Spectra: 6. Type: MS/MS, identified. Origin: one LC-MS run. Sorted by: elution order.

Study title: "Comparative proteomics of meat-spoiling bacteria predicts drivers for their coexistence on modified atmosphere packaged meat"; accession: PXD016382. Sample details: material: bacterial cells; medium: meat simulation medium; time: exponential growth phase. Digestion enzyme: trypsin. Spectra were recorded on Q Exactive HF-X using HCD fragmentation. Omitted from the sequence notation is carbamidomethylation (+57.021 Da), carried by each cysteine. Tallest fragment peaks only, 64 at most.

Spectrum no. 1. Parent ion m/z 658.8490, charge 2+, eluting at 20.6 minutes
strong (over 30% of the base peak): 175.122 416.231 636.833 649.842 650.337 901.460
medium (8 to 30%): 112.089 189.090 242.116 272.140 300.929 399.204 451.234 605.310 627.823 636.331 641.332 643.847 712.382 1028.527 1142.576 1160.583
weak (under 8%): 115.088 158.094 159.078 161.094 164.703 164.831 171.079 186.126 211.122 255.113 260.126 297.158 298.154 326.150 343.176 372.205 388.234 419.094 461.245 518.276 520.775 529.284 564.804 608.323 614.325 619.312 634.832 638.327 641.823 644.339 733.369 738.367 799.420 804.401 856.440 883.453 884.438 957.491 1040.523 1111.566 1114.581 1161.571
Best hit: TSARPAQSGTANR (99%)
Mods: none
Bond coverage: 12 of 12
Peptide ends: one end was not made by the enzyme
Assigned peaks:
| m/z | ion |
|---|---|
| 112.089 | Imm-R-NH3 |
| 158.094 | y1-NH3 |
| 159.078 | SA internal |
| 161.094 | a2 |
| 171.079 | b2-H2O |
| 175.122 | y1 |
| 189.090 | b2 |
| 242.116 | b3-H2O |
| 260.126 | b3 |
| 272.140 | y2-NH3 |
| 297.158 | PAQ internal |
| 343.176 | y3-NH3 |
| 388.234 | a4 |
| 399.204 | b4-NH3 |
| 416.231 | b4 |
| 451.234 | y9++ |
| 518.276 | y5 |
| 520.775 | y10-NH3++ |
| 529.284 | y10++ |
| 564.804 | y11++ |
| 605.310 | y6 |
| 608.323 | y12++ |
| 649.842 | p-H2O++ |
| 650.337 | p-NH3++ |
| 712.382 | b7 |
| 733.369 | y7 |
| 799.420 | b8 |
| 804.401 | y8 |
| 856.440 | b9 |
| 883.453 | y9-H2O |
| 884.438 | y9-NH3 |
| 901.460 | y9 |
| 957.491 | b10 |
| 1028.527 | b11 |
| 1111.566 | y11-NH3 |
| 1114.581 | a12 |
| 1142.576 | b12 |

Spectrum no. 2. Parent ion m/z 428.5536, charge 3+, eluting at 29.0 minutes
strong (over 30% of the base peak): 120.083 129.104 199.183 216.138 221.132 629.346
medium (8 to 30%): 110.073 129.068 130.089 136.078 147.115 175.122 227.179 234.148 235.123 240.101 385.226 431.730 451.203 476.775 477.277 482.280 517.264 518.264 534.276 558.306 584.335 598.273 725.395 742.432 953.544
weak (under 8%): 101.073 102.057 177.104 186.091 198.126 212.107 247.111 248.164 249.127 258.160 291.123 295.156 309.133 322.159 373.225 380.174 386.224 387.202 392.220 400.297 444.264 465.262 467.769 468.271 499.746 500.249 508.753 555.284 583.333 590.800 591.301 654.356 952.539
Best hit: TFGNHAVYSASK at M+2 (99%)
Mods: none
Bond coverage: 9 of 11
Assigned peaks:
| m/z | ion |
|---|---|
| 110.073 | Imm-H |
| 120.083 | Imm-F |
| 129.104 | y1-H2O |
| 130.089 | y1-NH3 |
| 136.078 | Imm-Y |
| 147.115 | y1 |
| 216.138 | y2-H2O |
| 221.132 | a2 |
| 234.148 | y2 |
| 249.127 | b2 |
| 309.133 | GNH internal |
| 380.174 | GNHA internal |
| 392.220 | y4 |
| 431.730 | y8++ |
| 508.753 | y10-NH3++ |
| 517.264 | y10++ |
| 555.284 | y5 |
| 590.800 | y11++ |
| 591.301 | y11++ isotope |
| 654.356 | y6 |
| 725.395 | y7 |

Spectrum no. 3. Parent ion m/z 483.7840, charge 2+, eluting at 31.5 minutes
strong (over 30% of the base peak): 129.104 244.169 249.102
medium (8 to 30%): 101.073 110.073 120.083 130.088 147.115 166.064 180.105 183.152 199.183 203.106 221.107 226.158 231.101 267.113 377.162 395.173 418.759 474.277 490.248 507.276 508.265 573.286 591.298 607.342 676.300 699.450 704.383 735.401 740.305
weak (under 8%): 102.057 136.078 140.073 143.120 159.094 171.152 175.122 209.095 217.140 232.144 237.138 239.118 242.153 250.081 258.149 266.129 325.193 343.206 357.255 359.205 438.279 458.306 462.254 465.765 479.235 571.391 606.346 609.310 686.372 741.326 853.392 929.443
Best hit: EHQITIPK at M+1 (99%)
Mods: none
Bond coverage: 7 of 7
Assigned peaks:
| m/z | ion |
|---|---|
| 101.073 | Imm-Q |
| 102.057 | a1 |
| 110.073 | Imm-H |
| 129.104 | y1-H2O |
| 130.088 | y1-NH3 |
| 147.115 | y1 |
| 226.158 | y2-H2O |
| 239.118 | a2 |
| 242.153 | QI internal |
| 244.169 | y2 |
| 249.102 | b2-H2O |
| 266.129 | HQ internal |
| 267.113 | b2 |
| 357.255 | y3 |
| 377.162 | b3-H2O |
| 395.173 | b3 |
| 418.759 | y7++ |
| 458.306 | y4 |
| 474.277 | p-H2O++ |
| 490.248 | b4-H2O |
| 571.391 | y5 |
| 591.298 | b5-H2O |
| 609.310 | b5 |
| 699.450 | y6 |
| 704.383 | b6-H2O |

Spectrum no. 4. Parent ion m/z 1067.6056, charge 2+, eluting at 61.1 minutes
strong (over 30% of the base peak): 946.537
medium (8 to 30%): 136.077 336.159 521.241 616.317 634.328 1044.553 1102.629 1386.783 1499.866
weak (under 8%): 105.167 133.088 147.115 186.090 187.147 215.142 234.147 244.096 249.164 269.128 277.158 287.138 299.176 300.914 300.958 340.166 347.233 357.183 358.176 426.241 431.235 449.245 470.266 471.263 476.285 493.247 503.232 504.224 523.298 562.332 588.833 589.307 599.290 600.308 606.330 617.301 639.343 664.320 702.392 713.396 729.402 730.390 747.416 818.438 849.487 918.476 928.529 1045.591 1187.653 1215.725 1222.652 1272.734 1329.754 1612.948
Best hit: GQTAYIIGGGIGVPPLYELSK at M+1 (99%)
Mods: none
Bond coverage: 16 of 20
Assigned peaks:
| m/z | ion |
|---|---|
| 136.077 | Imm-Y |
| 147.115 | y1 |
| 186.090 | b2 |
| 234.147 | y2 |
| 249.164 | YI-CO internal |
| 269.128 | b3-H2O |
| 277.158 | YI internal |
| 287.138 | b3 |
| 336.159 | TAY internal |
| 340.166 | b4-H2O |
| 347.233 | y3 |
| 358.176 | b4 |
| 449.245 | TAYI internal |
| 471.263 | PPLY internal |
| 493.247 | a5 |
| 503.232 | b5-H2O |
| 521.241 | b5 |
| 600.308 | PPLYE internal |
| 606.330 | a6 |
| 616.317 | b6-H2O |
| 617.301 | b6-NH3 |
| 634.328 | b6 |
| 639.343 | y5 |
| 713.396 | PPLYEL internal |
| 729.402 | b7-H2O |
| 730.390 | b7-NH3 |
| 747.416 | b7 |
| 849.487 | y7 |
| 918.476 | b10 |
| 928.529 | y8-H2O |
| 946.537 | y8 |
| 1102.629 | y10 |
| 1187.653 | b13 |
| 1215.725 | y11 |
| 1272.734 | y12 |
| 1329.754 | y13 |
| 1386.783 | y14 |
| 1499.866 | y15 |
| 1612.948 | y16 |

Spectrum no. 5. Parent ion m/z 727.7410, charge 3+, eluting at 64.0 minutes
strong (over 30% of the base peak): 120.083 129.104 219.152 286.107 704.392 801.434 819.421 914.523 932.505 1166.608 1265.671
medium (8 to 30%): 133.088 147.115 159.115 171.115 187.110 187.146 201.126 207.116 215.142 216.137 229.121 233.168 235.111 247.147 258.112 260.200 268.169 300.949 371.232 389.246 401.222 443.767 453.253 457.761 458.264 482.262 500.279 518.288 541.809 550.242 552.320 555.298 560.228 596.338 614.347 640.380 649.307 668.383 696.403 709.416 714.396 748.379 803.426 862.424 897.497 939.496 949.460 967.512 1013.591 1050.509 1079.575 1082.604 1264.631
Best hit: VFSKPANGIVSFIDSVEELK at M+2 (99%)
Mods: none
Bond coverage: 12 of 19
Assigned peaks:
| m/z | ion |
|---|---|
| 120.083 | Imm-F |
| 129.104 | y1-H2O |
| 147.115 | y1 |
| 159.115 | VS-CO internal |
| 171.115 | GI internal |
| 187.110 | VS internal |
| 201.126 | ID-CO internal |
| 207.116 | FS-CO internal |
| 216.137 | SK internal |
| 219.152 | a2 |
| 229.121 | ID internal |
| 235.111 | FS internal |
| 247.147 | b2 |
| 260.200 | y2 |
| 371.232 | y3-H2O |
| 389.246 | y3 |
| 401.222 | b8++ |
| 453.253 | PANGI internal |
| 457.761 | b9++ |
| 458.264 | b9++ isotope |
| 500.279 | y4-H2O |
| 518.288 | y4 |
| 541.809 | b11-H2O++ |
| 552.320 | PANGIV internal |
| 704.392 | y6 |
| 801.434 | b8 |
| 819.421 | y7 |
| 897.497 | b9-NH3 |
| 914.523 | b9 |
| 932.505 | y8 |
| 1013.591 | b10 |
| 1079.575 | y9 |
| 1082.604 | b11-H2O |
| 1166.608 | y10 |
| 1265.671 | y11 |

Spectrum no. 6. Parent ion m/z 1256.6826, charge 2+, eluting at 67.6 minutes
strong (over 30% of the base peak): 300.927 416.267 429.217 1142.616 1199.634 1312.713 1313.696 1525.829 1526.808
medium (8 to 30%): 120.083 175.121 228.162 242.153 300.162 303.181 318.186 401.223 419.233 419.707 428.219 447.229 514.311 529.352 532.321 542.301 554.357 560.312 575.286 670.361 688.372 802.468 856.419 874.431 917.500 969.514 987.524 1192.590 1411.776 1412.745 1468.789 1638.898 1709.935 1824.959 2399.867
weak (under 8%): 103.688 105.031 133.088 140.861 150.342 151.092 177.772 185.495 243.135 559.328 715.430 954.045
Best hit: EIGFLQN[Deamidated]AIGGVLGPQDSWLLQR (99%)
Mods: deamidation on N7
Bond coverage: 20 of 22
Assigned peaks:
| m/z | ion |
|---|---|
| 120.083 | Imm-F |
| 175.121 | y1 |
| 242.153 | LQ internal |
| 243.135 | b2 |
| 300.162 | b3 |
| 303.181 | y2 |
| 318.186 | IGF internal |
| 416.267 | y3 |
| 419.233 | a4 |
| 428.219 | LQN[Deamidated]A internal |
| 429.217 | b4-H2O |
| 447.229 | b4 |
| 529.352 | y4 |
| 532.321 | a5 |
| 542.301 | b5-H2O |
| 560.312 | b5 |
| 670.361 | b6-H2O |
| 688.372 | b6 |
| 715.430 | y5 |
| 802.468 | y6 |
| 856.419 | b8-H2O |
| 874.431 | b8 |
| 917.500 | y7 |
| 969.514 | b9-H2O |
| 987.524 | b9 |
| 1142.616 | y9 |
| 1199.634 | y10 |
| 1312.713 | y11 |
| 1313.696 | b13 |
| 1411.776 | y12 |
| 1468.789 | y13 |
| 1525.829 | y14 |
| 1638.898 | y15 |
| 1709.935 | y16 |
| 1824.959 | y17 |